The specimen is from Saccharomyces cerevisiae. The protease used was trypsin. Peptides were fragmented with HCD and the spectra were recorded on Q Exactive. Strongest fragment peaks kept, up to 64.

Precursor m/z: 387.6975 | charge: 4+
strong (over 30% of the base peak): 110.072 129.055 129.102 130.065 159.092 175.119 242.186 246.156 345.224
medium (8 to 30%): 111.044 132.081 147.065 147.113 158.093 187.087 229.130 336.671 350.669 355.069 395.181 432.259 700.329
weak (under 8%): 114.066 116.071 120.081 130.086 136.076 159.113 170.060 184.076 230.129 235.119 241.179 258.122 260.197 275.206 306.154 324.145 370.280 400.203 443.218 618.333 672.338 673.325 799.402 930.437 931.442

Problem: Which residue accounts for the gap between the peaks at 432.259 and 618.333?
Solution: The gap comes to 186.074. The residue that fits is tryptophan (W), residue mass 186.079.

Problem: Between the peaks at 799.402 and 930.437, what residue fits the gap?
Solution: It works out to 131.035, which fits methionine (M) (residue mass 131.040).

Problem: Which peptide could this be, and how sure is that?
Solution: AWHPAHVMWSVAR 99%

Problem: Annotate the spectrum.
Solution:
175.119  y1
246.156  y2
345.224  y3
432.259  y4
618.333  y5
258.122  b2
395.181  b3
700.329  b6
350.669  b6(2+)
799.402  b7
400.203  b7(2+)
930.437  b8
158.093  y1-NH3
229.130  y2-NH3
230.129  a2
672.338  a6
235.119  internal HP
306.154  internal HPA
324.145  internal WH
110.072  immonium H
159.092  immonium W
931.442  b8+i

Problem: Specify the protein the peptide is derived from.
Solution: Large ribosomal subunit protein uL3 (RPL3, P14126), residues 254 to 266.

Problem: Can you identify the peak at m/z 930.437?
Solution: Ion: b8. m/z: 930.437. Corresponds to the first 8 residues (AWHPAHVM), charge 1+.